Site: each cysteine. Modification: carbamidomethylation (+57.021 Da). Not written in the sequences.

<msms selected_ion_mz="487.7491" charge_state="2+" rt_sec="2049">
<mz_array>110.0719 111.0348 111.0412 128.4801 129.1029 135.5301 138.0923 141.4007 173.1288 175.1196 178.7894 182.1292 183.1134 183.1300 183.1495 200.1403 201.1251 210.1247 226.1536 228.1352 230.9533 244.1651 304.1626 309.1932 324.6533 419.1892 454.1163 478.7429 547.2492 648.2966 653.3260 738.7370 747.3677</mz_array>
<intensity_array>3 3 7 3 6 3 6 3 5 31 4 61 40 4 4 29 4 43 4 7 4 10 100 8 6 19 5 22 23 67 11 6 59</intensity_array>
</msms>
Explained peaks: y1 at 175.1196; y2 at 304.1626; y3 at 419.1892; y4 at 547.2492; y5 at 648.2966; y5++ at 324.6533; y6 at 747.3677; b2 at 228.1352; b2-H2O at 210.1247; b3-H2O at 309.1932; b6-H2O at 653.3260; a2 at 200.1403; prec-H2O++ at 478.7429; internal-VT-CO at 173.1288; internal-VT-H2O at 183.1134; internal-VT at 201.1251
Interpretation: QVVTQDER (confidence 99%)
Molecular formula: C39H67N13O16 | Bonds covered: 6 of 7 | Species: Homo sapiens | Stretches of unproven order: Q1-V2

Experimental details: Species: Homo sapiens. Peptides were fragmented with HCD.